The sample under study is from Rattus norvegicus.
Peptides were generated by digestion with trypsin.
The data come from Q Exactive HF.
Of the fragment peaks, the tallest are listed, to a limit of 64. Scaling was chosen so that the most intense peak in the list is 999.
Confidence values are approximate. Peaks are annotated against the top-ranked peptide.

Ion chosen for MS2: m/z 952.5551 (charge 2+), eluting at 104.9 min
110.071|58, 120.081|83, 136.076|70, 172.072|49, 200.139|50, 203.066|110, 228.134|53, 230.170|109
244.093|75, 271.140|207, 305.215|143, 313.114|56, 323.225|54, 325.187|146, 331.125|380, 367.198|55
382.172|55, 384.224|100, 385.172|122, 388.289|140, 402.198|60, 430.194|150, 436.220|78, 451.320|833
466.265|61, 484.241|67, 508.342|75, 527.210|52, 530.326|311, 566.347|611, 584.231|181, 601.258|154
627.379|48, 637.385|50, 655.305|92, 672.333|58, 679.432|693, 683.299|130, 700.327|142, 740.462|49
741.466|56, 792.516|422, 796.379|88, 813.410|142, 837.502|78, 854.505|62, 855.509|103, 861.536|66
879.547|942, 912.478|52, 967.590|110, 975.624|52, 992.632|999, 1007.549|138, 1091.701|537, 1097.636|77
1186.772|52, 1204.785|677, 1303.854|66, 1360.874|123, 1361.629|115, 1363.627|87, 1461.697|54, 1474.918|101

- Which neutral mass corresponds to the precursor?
  First m/z − 1.00728, then × 2: 1903.096 Da.

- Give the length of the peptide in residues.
  A total of 15 residues.

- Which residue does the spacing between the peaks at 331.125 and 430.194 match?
  Here the gap is 99.069, a match for valine (V) with its residue mass of 99.068.

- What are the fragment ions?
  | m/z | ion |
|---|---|
| 172.07 | internal-NG |
| 200.14 | internal-QV-CO |
| 203.07 | b2 |
| 228.13 | internal-QV |
| 244.09 | internal-DQ |
| 271.14 | internal-VNG |
| 305.22 | tag ion |
| 313.11 | b3-H2O |
| 331.13 | b3 |
| 384.22 | internal-NGVL |
| 402.20 | a4 |
| 430.19 | b4 |
| 451.32 | y1 |
| 527.21 | b5-NH3 |
| 566.35 | y2 |
| 584.23 | b6-NH3 |
| 601.26 | b6 |
| 672.33 | a7 |
| 679.43 | y3 |
| 683.30 | b7-NH3 |
| 700.33 | b7 |
| 792.52 | y4 |
| 796.38 | b8-NH3 |
| 813.41 | b8 |
| 861.54 | y5-H2O |
| 879.55 | y5 |
| 912.48 | b9 |
| 992.63 | y6 |
| 1007.55 | b10-H2O |
| 1091.70 | y7 |
| 1186.77 | y8-H2O |
| 1204.79 | y8 |
| 1303.85 | y9 |
| 1360.87 | y10 |
| 1474.92 | y11 |

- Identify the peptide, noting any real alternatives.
  SDQVNGVLVLSLLDK[TMTpro], 0.99

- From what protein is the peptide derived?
  Caveolae-associated protein 1 (Cavin1, P85125), residues 48 to 62.

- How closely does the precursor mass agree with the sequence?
  The mass error is +0.3 ppm, as the calculated m/z is 952.5548.

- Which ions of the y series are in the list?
  y1, y2, y3, y4, y5, y6, y7, y8, y9, y10 and y11.

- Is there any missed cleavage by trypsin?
  No, none.